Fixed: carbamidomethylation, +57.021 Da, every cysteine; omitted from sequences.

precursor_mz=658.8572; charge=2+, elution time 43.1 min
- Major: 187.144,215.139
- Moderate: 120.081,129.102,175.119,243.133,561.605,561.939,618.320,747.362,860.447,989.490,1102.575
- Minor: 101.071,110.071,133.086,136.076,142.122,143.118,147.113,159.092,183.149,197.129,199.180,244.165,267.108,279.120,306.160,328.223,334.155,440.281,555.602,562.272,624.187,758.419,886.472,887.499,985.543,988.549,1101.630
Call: TIIELENELSR
Confidence: firm
Chemical formula: C56H97N15O21; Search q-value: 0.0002; Neutral mass: 1315.700 Da; Residues the ladder does not order: T1-I2, N7-S10
Ion assignments: 175.119 -> y1, 187.144 -> a2, 197.129 -> b2-H2O, 215.139 -> b2, 243.133 -> int. IE, 328.223 -> b3, 618.320 -> y5, 747.362 -> y6, 860.447 -> y7, 989.490 -> y8, 1102.575 -> y9

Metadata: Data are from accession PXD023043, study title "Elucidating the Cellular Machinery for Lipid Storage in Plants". Taxon: Nicotiana benthamiana. Leaf lysate GFP-Trap affinity capture, SDS elution, stacking-gel concentration, reduction/alkylation, in-gel trypsin digestion; nanoLC (EASY-nLC 1000, PepMap C18) MS/MS on Q Exactive. Sample details: material: leaf GFP affinity capture eluate; extract: GFP-Trap pull-down, in-gel trypsin digest. Proteolysis was carried out with trypsin. The instrument used was Q Exactive.